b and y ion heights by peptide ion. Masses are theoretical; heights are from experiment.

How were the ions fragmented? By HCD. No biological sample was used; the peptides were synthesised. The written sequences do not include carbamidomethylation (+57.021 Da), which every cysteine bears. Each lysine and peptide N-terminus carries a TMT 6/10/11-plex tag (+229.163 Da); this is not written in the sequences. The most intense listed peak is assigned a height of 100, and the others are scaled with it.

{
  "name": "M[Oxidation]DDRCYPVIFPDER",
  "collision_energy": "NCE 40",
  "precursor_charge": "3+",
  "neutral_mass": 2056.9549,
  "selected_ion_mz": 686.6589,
  "mzs": [175.119,304.162,419.188,492.233,516.241,592.257,607.260,641.792,663.310,698.334,726.359,763.361,776.394,783.872,841.386,875.462,972.515,1135.578,1295.609],
  "intensities": [33,100,1,2,8,2,1,3,9,1,7,1,10,7,3,5,18,5,4],
  "assignment": ["y1+","y2+","y3+","b2+","y4+","b7++","b3+","b8++","y5+","b9++","y11++","b4+","y6+","y12++","y13++","y7+","y8+","y9+","y10+"]
}

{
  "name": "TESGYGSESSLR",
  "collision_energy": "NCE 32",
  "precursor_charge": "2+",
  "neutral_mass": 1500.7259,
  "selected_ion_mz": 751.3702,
  "mzs": [175.119,288.203,331.218,375.235,460.260,462.267,547.292,591.310,604.314,678.342,735.363,767.377,824.399,898.427,911.431,955.448,1040.473,1042.480,1127.505,1171.523,1214.537,1327.621],
  "intensities": [100,12,46,8,68,87,26,5,24,6,25,35,26,10,24,25,58,55,19,37,32,28],
  "assignment": ["y1+","y2+","b1+","y3+","b2+","y4+","b3+","y5+","b4+","y6+","y7+","b5+","b6+","y8+","b7+","y9+","b8+","y10+","b9+","y11+","b10+","b11+"]
}

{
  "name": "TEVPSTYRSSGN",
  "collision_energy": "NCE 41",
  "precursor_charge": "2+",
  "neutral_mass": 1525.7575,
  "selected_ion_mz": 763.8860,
  "mzs": [133.061,190.082,331.218,460.260,520.247,559.329,582.317,656.382,683.311,697.859,743.414,784.358,844.461,871.390,968.443,1007.525,1067.512,1196.554],
  "intensities": [7,6,21,100,3,74,9,3,4,5,15,4,24,5,40,7,18,8],
  "assignment": ["y1+","y2+","b1+","b2+","y5+","b3+","b8++","b4+","y6+","b11++","b5+","y7+","b6+","y8+","y9+","b7+","y10+","y11+"]
}

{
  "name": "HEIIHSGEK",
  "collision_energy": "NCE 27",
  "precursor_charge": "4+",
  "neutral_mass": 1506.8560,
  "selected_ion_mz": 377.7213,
  "mzs": [184.118,248.639,287.171,305.182,316.182,325.190,335.189,367.229,376.276,393.719,430.253,450.261,496.272,502.280,505.318,506.803,562.340,571.324,609.356,649.372,722.440],
  "intensities": [31,24,24,6,21,9,16,66,100,32,29,19,30,6,36,12,55,8,27,33,36],
  "assignment": ["b1++","b2++","b5+++","b3++","b6+++","y4++","b7+++","b1+","y1+","y5++","b5++","y6++","b2+","b7++","y2+","y7++","y3+","y8++","b3+","y4+","b4+"]
}

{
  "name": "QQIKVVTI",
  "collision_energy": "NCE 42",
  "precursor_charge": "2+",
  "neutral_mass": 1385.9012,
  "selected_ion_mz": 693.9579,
  "mzs": [233.150,358.229,478.818,486.287,528.352,577.887,599.371,628.411,788.544,956.629,1029.687,1055.698],
  "intensities": [7,61,100,75,65,31,38,8,13,3,4,2],
  "assignment": ["y2+","b1+","b4++","b2+","b5++","b6++","b3+","b7++","y5+","b4+","y7+","b5+"]
}

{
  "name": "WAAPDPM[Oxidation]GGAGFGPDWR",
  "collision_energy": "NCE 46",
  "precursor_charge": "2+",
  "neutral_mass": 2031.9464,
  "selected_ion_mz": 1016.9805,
  "mzs": [175.119,361.198,416.250,487.287,558.324,573.278,630.299,770.403,834.389,962.448,1019.469,1199.572],
  "intensities": [26,100,48,36,14,2,2,6,1,1,2,5],
  "assignment": ["y1+","y2+","b1+","b2+","b3+","y4+","y5+","b5+","y7+","y9+","y10+","b10+"]
}

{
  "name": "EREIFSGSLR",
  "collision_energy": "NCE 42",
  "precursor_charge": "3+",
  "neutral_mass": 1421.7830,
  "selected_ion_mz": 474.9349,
  "mzs": [175.119,258.161,288.203,322.682,359.213,375.235,379.224,432.257,452.758,496.274,519.289,524.785,532.796,568.301,624.843,644.357,666.357,757.441,779.441,908.484,1048.562,1064.585,1135.594],
  "intensities": [100,39,8,28,17,9,9,37,12,16,93,42,13,31,7,3,64,3,16,10,7,2,2],
  "assignment": ["y1+","b2++","y2+","b3++","b1+","y3+","b4++","y4+","b5++","b6++","y5+","b7++","y9++","b8++","b9++","b3+","y6+","b4+","y7+","y8+","b7+","y9+","b8+"]
}

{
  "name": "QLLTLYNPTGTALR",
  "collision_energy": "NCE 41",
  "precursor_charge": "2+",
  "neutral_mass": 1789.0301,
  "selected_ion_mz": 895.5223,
  "mzs": [175.119,288.203,358.229,359.240,460.288,471.313,517.309,584.397,618.357,685.445,715.410,798.529,829.453,961.592,992.516,1075.635,1105.600,1206.648,1319.732,1432.816],
  "intensities": [42,4,100,11,3,53,7,33,2,36,20,22,9,10,12,11,8,14,10,10],
  "assignment": ["y1+","y2+","b1+","y3+","y4+","b2+","y5+","b3+","y6+","b4+","y7+","b5+","y8+","b6+","y9+","b7+","y10+","y11+","y12+","y13+"]
}

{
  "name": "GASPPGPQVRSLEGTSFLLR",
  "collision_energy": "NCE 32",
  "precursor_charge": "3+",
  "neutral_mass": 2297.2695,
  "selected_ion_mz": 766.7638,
  "mzs": [120.081,175.119,287.192,288.203,358.229,401.287,445.261,461.753,588.838,632.354,635.388,689.396,696.388,736.435,753.417,793.457,832.452,875.968,878.989,922.499,927.515,949.502,971.031,1006.044,1006.550,1035.583,1062.586,1122.615],
  "intensities": [30,100,13,7,27,7,83,10,50,13,10,10,50,7,80,57,17,43,10,20,63,57,33,60,77,33,40,23],
  "assignment": ["immonium F","y1+","b1+","y2+","b2+","y3+","b3+","y8++","b10++","b11++","y5+","y12++","b6+","y6+","b13++","y7+","b15++","b16++","y16++","y8+","y17++","b17++","y18++","b18++","y19++","y9+","b19++","y10+"]
}